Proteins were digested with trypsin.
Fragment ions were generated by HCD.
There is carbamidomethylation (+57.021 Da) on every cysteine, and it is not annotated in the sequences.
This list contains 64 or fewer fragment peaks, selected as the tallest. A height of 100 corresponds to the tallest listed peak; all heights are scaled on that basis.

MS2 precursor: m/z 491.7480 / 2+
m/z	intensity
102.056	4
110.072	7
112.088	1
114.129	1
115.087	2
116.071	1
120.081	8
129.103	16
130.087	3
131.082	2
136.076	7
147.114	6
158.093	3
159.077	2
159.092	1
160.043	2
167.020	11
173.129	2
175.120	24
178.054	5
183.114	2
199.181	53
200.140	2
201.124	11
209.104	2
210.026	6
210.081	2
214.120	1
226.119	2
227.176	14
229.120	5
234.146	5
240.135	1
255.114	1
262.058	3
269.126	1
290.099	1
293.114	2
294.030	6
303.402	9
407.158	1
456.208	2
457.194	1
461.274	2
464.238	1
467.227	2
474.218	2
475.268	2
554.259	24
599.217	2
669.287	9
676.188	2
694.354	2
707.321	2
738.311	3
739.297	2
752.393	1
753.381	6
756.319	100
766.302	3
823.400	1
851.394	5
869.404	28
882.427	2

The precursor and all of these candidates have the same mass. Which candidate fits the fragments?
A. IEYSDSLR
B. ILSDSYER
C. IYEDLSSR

Select B (ILSDSYER). b and y ions matched to peaks: 2 for A, 7 for B and 2 for C.

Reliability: 0.99
Annotation: 102.056 is imm E | 112.088 is imm R-17 | 136.076 is imm Y | 158.093 is y1-17 | 173.129 is int. LS-28 | 175.120 is y1 | 183.114 is int. LS-18 | 199.181 is a2 | 201.124 is int. LS | 227.176 is b2 | 290.099 is int. SDS | 293.114 is int. YE | 467.227 is y3 | 554.259 is y4 | 669.287 is y5 | 738.311 is y6-18 | 739.297 is y6-17 | 756.319 is y6 | 851.394 is y7-18 | 869.404 is y7